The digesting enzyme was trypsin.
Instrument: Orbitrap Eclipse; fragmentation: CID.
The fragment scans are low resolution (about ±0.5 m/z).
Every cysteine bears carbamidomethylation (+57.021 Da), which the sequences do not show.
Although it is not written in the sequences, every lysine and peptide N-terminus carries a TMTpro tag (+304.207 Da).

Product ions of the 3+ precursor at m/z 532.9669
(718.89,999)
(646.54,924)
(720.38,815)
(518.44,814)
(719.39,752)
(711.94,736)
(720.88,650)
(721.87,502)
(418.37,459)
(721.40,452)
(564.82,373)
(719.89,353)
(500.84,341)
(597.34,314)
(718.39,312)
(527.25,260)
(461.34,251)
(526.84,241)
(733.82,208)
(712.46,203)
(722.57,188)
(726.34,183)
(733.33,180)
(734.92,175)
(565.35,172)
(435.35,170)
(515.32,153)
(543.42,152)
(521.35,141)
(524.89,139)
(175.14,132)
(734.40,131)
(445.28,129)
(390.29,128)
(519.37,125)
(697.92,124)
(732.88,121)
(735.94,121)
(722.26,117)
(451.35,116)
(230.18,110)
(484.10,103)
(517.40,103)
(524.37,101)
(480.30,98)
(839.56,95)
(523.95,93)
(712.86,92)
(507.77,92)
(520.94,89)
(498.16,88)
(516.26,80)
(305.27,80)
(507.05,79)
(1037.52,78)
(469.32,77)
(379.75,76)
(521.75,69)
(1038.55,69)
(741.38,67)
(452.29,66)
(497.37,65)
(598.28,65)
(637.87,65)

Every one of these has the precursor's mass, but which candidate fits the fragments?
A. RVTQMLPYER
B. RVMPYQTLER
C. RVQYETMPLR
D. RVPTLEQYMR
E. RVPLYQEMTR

Option: D; peptide: RVPTLEQYMR. Matching b and y ions: 7 for A, 7 for B, 6 for C, 13 for D and 5 for E.

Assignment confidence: firm
Fragment ions:
y1 175.14
y3 469.32
y4 597.34
y5 726.34
y6 839.56
y8 1037.52
b1 461.34
b4++ 379.75
b6++ 500.84
b7++ 564.82
b8++ 646.54
b9++ 711.94
b2-NH3 543.42
b4-NH3 741.38
p-H2O+++ 527.25
y4 13C 598.28